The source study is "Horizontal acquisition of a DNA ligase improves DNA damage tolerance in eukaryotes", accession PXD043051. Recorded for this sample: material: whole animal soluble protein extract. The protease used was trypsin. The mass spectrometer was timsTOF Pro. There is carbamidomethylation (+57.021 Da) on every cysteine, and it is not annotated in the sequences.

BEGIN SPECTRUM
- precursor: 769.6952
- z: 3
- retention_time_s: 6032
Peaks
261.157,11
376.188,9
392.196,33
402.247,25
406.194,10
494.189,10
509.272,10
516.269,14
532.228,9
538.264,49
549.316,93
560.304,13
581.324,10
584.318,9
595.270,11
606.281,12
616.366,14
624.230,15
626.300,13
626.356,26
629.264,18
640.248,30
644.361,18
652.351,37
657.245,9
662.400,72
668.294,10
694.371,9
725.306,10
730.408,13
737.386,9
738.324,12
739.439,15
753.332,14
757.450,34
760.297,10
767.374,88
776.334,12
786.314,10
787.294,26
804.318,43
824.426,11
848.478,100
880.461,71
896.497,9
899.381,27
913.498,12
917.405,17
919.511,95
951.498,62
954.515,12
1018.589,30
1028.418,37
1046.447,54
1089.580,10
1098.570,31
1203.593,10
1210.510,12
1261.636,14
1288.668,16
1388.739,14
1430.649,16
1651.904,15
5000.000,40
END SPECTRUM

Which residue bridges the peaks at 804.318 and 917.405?
They sit 113.087 apart, and that matches leucine or isoleucine (L/I) (residue mass 113.084).

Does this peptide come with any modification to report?
No reportable modification.

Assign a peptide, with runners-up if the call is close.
{"YNTDYFIEYFALDLFMNK": "99%"}

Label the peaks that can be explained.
{"261.157": "y_2", "376.188": "internal DLF", "392.196": "y_3", "494.189": "b_4", "652.351": "y_5", "657.245": "b_5", "767.374": "y_6", "786.314": "b_6-H2O", "787.294": "b_6-NH3", "804.318": "b_6", "880.461": "y_7", "917.405": "b_7", "951.498": "y_8", "1046.447": "b_8", "1098.570": "y_9", "1261.636": "y_10"}